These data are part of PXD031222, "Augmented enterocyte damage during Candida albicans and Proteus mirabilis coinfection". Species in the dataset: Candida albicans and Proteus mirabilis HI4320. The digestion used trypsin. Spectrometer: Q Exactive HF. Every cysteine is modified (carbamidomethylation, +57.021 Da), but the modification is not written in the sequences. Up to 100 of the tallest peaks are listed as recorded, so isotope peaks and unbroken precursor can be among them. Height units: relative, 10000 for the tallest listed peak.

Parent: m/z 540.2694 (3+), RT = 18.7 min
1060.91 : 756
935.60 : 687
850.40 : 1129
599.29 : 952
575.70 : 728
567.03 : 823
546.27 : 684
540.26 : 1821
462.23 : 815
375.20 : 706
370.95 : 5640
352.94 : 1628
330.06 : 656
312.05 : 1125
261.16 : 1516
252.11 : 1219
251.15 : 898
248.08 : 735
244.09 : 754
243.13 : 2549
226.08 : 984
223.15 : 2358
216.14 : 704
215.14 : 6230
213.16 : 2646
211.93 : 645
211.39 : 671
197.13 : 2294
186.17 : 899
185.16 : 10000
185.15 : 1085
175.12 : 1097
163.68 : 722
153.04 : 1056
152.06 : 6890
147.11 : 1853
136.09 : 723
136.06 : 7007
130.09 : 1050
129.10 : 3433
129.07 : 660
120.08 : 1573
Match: VIEIENAHNHSNNK - 99%
Modifications: none; Molecular formula: C67H107N23O24; Calculated monoisotopic mass: 1617.7859 Da; Mass error: +0.3 ppm; Intensity explained: 31%; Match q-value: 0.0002; Organism: Proteus mirabilis; Neutral mass: 1617.786 Da; Order taken from the database: V1-I2, E3-A7, H8-N9
Fragment assignments: 129.10 -> y1-18, 130.09 -> y1-17, 147.11 -> y1, 185.16 -> a2, 186.17 -> a2+i, 213.16 -> b2, 261.16 -> y2, 375.20 -> y3, 462.23 -> y4, 599.29 -> y5, 850.40 -> y7